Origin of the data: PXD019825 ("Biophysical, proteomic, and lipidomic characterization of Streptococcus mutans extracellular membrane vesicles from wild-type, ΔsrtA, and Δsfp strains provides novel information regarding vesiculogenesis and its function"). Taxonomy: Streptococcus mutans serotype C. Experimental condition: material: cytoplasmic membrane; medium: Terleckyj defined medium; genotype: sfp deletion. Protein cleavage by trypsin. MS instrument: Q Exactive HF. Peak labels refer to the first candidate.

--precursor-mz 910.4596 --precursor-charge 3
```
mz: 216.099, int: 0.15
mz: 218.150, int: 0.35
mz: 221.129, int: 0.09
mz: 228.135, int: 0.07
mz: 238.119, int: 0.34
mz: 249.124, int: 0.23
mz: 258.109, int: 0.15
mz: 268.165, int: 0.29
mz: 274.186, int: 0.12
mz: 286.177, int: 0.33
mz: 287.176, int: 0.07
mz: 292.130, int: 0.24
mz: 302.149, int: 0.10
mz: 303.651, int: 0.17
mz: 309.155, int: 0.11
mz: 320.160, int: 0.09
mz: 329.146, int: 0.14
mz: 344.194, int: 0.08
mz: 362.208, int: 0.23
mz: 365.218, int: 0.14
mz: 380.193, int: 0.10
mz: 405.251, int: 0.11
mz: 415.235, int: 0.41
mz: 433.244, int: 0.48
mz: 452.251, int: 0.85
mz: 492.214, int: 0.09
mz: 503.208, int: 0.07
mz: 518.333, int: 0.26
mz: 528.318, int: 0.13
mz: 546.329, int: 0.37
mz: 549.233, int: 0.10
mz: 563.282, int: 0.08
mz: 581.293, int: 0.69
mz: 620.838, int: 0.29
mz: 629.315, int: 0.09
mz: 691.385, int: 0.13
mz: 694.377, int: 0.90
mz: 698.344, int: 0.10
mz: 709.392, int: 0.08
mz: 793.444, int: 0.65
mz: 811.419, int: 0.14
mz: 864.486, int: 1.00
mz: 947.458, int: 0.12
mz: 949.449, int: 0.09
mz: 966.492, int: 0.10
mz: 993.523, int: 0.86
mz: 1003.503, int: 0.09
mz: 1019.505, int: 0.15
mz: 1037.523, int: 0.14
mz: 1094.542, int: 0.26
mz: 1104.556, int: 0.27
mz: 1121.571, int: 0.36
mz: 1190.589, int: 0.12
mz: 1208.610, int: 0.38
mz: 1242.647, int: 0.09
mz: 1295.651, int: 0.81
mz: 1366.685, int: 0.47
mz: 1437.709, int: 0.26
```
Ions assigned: {"216.099": "internal SQ", "218.150": "y2", "221.129": "internal TF-28", "249.124": "internal TF", "258.109": "internal QE", "268.165": "b3-18", "286.177": "b3", "292.130": "internal YQ", "302.149": "internal ATF-18", "320.160": "internal ATF", "329.146": "internal QEA", "344.194": "internal TFI-18", "362.208": "internal TFI", "365.218": "y3", "405.251": "a4", "415.235": "b4-18", "433.244": "b4", "452.251": "y4", "518.333": "a5", "528.318": "b5-18", "546.329": "b5", "563.282": "y5-18", "581.293": "y5", "691.385": "b6-18", "694.377": "y6", "709.392": "b6", "793.444": "y7", "864.486": "y8", "966.492": "b8", "993.523": "y9", "1019.505": "b9-18", "1037.523": "b9", "1094.542": "b10", "1104.556": "y10-17", "1121.571": "y10", "1190.589": "y11-18", "1208.610": "y11", "1295.651": "y12", "1366.685": "y13", "1437.709": "y14"}
Peptide: LATFIYQEAGPTAASSQEAVLESFAK
Chance of being right: 0.99
Mods: none; Monoisotopic mass: 2728.3596 Da; Mass error: -1.0 ppm; Protein: DNA ligase (ligA, Q8DT49)